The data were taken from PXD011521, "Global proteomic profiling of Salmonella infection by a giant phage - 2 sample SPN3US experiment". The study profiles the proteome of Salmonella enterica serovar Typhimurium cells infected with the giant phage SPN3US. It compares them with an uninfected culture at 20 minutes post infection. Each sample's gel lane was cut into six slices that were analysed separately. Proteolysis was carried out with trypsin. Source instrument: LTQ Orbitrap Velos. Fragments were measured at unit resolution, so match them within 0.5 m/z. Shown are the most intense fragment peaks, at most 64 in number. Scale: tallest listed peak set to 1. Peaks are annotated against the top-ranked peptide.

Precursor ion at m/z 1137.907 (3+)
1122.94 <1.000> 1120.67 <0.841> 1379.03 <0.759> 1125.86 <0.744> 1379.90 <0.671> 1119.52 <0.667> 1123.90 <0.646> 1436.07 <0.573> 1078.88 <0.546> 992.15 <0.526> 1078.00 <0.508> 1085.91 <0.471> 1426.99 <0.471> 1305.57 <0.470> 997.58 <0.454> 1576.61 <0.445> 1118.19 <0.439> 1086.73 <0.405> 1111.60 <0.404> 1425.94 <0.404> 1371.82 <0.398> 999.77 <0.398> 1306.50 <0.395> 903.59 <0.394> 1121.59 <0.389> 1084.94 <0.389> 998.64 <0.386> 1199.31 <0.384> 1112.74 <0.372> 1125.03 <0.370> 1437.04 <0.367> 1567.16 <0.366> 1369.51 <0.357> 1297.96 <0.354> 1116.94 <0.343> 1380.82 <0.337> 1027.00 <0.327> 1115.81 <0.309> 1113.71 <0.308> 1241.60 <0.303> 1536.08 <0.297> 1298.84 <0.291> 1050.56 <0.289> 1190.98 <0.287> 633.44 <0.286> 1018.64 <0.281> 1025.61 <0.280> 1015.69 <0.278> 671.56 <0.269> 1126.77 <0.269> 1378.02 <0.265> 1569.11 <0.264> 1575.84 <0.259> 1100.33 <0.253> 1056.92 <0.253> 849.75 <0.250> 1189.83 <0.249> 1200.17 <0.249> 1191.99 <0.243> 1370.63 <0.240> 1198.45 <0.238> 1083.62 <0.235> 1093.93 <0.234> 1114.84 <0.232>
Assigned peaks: 903.59: y8, 1015.69: b9, 1018.64: y9, 1085.91: y20(2+), 1199.31: y22(2+), 1241.60: b11, 1305.57: y24(2+), 1379.03: y25(2+), 1436.07: y26(2+), 1575.84: b29(2+) or y29-H2O(2+)
Potential peptides:
1) ENVAQLFNVLLGDSH(ox)GLNIETLDKDVALDSR [30%]
Precursor neutral mass: 3410.699 Da